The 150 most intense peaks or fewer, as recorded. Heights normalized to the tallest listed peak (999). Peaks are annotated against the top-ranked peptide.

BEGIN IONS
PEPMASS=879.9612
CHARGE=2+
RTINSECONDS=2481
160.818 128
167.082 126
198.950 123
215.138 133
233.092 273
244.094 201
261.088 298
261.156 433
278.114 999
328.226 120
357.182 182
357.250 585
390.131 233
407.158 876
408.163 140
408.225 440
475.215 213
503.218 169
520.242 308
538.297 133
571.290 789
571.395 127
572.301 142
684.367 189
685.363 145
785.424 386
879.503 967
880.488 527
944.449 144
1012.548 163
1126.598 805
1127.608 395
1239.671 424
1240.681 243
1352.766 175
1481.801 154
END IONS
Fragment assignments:
215.138,int(LT)
244.094,int(NE)
261.088,b2-NH3
261.156,y2
278.114,b2
328.226,int(LTL)
390.131,b3-NH3
407.158,b3
408.163,b3 iso1
408.225,y3
503.218,b4-NH3
520.242,b4
571.290,y4
684.367,y5
785.424,y6
1012.548,y8
1126.598,y9
1127.608,y9 iso1
1239.671,y10
1240.681,y10 iso1
1352.766,y11
1481.801,y12
Putative IDs:
* YNELLNNLTLYFNK [99%]
Modifications: none; Molecular formula: C82H123N19O24; Precursor error: +5.1 ppm; Explained intensity: 68%; Bond coverage: 10 of 13; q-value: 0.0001; Measured neutral mass: 1757.908 Da; Stretches of unproven order: Y1-N2, N7-L8, N13-K14

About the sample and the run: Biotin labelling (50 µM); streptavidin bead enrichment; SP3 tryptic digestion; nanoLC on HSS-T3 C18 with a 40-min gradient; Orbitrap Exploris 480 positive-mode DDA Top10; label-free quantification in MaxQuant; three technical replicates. The sample: organism: Plasmodium falciparum; strain: NF54; extract: streptavidin pull-down of biotinylated proteins; method: nanoLC-MS/MS Orbitrap Exploris 480 DDA positive mode. The sample was digested using trypsin. Fragmentation = HCD.